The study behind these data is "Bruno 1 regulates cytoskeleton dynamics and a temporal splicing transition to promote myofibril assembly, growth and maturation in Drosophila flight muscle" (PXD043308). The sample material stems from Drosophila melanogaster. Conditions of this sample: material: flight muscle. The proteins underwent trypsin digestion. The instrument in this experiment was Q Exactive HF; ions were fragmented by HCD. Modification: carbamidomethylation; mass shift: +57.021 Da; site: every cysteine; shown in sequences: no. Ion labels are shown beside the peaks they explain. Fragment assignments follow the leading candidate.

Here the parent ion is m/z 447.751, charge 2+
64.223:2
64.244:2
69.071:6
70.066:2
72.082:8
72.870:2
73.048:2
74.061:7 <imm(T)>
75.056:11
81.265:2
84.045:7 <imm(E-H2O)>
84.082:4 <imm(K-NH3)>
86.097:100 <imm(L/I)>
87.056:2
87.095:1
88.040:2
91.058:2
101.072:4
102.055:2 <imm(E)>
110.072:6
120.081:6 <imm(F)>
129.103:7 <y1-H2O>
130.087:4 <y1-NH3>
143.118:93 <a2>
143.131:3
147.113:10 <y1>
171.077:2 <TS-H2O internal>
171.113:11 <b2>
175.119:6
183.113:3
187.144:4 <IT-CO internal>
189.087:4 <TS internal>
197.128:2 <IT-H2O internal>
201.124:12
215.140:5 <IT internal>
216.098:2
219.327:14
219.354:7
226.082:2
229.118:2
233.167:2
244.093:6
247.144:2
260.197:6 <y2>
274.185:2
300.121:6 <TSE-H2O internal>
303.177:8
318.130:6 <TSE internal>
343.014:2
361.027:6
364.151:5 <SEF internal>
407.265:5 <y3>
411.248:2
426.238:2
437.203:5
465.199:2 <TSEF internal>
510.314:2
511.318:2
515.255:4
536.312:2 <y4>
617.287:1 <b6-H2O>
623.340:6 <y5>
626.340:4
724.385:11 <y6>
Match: GITSEFLK (prob. 99%)
PTMs: none
Calculated mass: 893.4858 Da
Explained intensity: 68%
Bond coverage: 6 of 7
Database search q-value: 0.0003
Residues the ladder does not order: G1-I2